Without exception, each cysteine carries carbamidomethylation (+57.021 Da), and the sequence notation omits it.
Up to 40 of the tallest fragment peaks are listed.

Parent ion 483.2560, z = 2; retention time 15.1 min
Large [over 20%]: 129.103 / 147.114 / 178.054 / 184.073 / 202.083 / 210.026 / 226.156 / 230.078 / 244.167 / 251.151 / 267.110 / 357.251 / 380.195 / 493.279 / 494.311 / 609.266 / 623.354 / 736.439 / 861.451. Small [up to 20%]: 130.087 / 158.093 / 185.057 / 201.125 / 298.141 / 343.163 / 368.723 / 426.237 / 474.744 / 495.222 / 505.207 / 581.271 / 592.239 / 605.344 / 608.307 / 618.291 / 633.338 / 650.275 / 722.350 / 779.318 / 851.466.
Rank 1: NDIEHLPK
Probability correct: 99%
Modified residues: none
Chemical formula: C42H68N12O14
Monoisotopic mass: 964.4978 Da
Mass error: -0.4 ppm
Backbone bonds with an ion: 7 of 7
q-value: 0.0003
Measured neutral mass: 964.497 Da
Termini: one end was not made by the enzyme
Stretches of unproven order: none
Annotation:
y1-18	129.103
y1-17	130.087
y1	147.114
a2	202.083
y2-18	226.156
b2	230.078
y2	244.167
HL internal	251.151
EH internal	267.110
b3	343.163
y3	357.251
y6^2	368.723
IEH internal	380.195
y7^2	426.237
parent-17^2	474.744
IEHL internal	493.279
y4	494.311
DIEH internal	495.222
a5	581.271
b5-17	592.239
y5-18	605.344
b5	609.266
y5	623.354
b6	722.350
y6	736.439
y7	851.466

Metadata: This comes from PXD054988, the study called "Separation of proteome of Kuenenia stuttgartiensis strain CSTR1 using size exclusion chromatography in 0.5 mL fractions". Sample organism: Candidatus Kuenenia stuttgartensis. The sample: run type: fraction series; strain: CSTR1; material: cell extract; extract: size exclusion fraction F17 (0.5 mL); fraction: F17. Proteolysis: trypsin. Instrument: Orbitrap Fusion (fragmentation by HCD).